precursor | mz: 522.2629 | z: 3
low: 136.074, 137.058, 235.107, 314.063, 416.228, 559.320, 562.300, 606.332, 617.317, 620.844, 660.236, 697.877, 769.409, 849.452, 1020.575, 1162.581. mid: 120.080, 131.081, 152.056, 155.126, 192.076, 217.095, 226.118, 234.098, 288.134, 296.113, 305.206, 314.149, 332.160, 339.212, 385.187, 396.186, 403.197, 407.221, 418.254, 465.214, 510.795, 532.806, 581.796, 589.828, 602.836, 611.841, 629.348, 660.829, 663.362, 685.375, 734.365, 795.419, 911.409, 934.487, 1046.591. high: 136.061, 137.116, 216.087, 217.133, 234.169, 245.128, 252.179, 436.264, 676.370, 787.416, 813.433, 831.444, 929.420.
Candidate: PFSAPK(+8)PQTS(ph)PSPK(+8)
Est. probability: 85%
Other candidates: PFSAPK(+8)PQT(ph)SPSPK(+8), probability 10%
Too few site-determining ions to place the modification firmly.
PTMs: a heavy SILAC label on K6, phosphorylation on S10 and a heavy SILAC label on K14
Precursor error: -0.0 ppm
Bonds covered: 9 of 13
Precursor neutral mass: 1563.767 Da
Annotated peaks, assuming the first: 155.13 = y(1)+ | 252.18 = y(2)+ | 339.21 = y(3)+ | 436.26 = y(4)+ | 929.42 = y(8)+ | 465.21 = y(8)++ | 1162.58 = y(10)+ | 581.80 = y(10)++ | 617.32 = y(11)++ | 660.83 = y(12)++ | 734.37 = y(13)++ | 245.13 = b(2)+ | 332.16 = b(3)+ | 403.20 = b(4)+ | 137.12 = y(1)-H2O+ | 234.17 = y(2)-H2O+ | 418.25 = y(4)-H2O+ | 606.33 = y(6)-H3PO4+ | 831.44 = y(8)-H3PO4+ | 911.41 = y(8)-H2O+ | 416.23 = y(8)-H3PO4++ | 532.81 = y(10)-H3PO4++ | 611.84 = y(12)-H3PO4++ | 685.38 = y(13)-H3PO4++ | 314.15 = b(3)-H2O+ | 385.19 = b(4)-H2O+ | 217.13 = a(2)+ | 217.10 = int FS-H2O | 226.12 = int PQ | 235.11 = int FS | 305.21 = int APK(+8) | 120.08 = imm(F)

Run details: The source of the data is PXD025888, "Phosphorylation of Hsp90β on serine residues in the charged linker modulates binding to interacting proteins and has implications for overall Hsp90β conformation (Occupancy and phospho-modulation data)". The sample derives from Homo sapiens. The data come from Orbitrap Fusion.